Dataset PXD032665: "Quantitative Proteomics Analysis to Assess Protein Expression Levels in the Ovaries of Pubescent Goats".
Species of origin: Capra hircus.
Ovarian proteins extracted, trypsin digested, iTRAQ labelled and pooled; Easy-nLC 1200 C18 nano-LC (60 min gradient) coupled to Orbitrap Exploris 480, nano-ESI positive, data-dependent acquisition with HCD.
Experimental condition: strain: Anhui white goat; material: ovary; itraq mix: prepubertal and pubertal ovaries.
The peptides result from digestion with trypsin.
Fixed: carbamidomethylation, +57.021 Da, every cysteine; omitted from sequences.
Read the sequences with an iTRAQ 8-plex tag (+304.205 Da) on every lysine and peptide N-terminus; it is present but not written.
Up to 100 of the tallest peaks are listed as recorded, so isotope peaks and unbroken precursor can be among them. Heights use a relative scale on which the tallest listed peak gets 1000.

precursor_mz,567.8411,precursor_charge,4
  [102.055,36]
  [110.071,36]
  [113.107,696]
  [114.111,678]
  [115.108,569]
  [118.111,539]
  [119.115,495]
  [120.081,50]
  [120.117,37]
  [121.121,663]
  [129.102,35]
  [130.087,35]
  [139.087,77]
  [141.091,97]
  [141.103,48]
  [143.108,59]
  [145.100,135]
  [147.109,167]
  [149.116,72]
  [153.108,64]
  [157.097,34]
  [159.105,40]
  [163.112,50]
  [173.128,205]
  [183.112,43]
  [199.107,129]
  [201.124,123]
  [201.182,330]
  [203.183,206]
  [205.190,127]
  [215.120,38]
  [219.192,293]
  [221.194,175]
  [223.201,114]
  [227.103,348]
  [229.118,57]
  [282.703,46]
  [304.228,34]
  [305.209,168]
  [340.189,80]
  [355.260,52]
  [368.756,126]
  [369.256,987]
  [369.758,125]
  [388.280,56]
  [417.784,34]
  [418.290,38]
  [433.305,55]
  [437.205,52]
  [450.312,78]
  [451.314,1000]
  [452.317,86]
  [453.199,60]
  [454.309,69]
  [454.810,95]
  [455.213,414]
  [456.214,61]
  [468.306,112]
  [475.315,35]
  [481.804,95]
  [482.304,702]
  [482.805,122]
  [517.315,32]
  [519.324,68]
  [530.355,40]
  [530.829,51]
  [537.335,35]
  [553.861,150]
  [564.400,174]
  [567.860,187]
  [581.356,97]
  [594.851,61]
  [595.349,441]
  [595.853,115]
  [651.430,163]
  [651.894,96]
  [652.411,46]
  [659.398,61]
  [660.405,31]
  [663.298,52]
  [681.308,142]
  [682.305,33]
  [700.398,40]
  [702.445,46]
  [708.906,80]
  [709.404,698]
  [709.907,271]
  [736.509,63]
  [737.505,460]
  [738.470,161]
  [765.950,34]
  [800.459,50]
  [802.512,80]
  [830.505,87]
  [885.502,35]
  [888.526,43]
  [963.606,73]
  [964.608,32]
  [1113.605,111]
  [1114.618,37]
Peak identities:
m/z 451.314: y1 +K
m/z 564.400: y2 +I
m/z 282.703: y2^2+
m/z 651.430: y3 +S
m/z 738.470: y4 +S
m/z 737.505: b1 +K
m/z 369.256: b1^2+
m/z 417.784: b2^2+ +P
m/z 963.606: b3 +E
m/z 482.304: b3^2+
m/z 530.829: b4^2+ +P
m/z 595.349: b5^2+ +E
m/z 651.894: b6^2+ +L
m/z 709.404: b7^2+ +D
m/z 765.950: b8^2+ +L
m/z 433.305: y1-18
m/z 708.906: y10-18^2+
m/z 700.398: b7-18^2+
m/z 800.459: b9-18^2+
m/z 173.128: int(LS-28)
m/z 183.112: int(LS-18)
m/z 199.107: int(PE-28)
m/z 201.124: int(LS)
m/z 227.103: int(PE)
m/z 229.118: int(LD)
m/z 455.213: int(PELD)
m/z 681.308: int(PEPELD)
m/z 102.055: E immonium
m/z 305.209: cleaved tag
m/z 113.107: reporter
m/z 114.111: reporter
m/z 115.108: reporter
m/z 118.111: reporter
m/z 119.115: reporter
m/z 120.117: reporter
m/z 121.121: reporter
m/z 369.758: b1^2+ isotope
m/z 452.317: y1 isotope
m/z 456.214: int(PELD) isotope
m/z 482.805: b3^2+ isotope
m/z 595.853: b5^2+ isotope
m/z 709.907: b7^2+ isotope
m/z 964.608: b3 isotope
Proposed peptide: KPEPELDLSSIK
Confidence in the match: near certain
Other possibilities: none close
Chemical formula: C81[13C]21H174N23[15N]3O30
Precursor mass error: -6.7 ppm
Backbone bonds with an ion: 11 of 11
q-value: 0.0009
Residues whose order the peaks leave open: none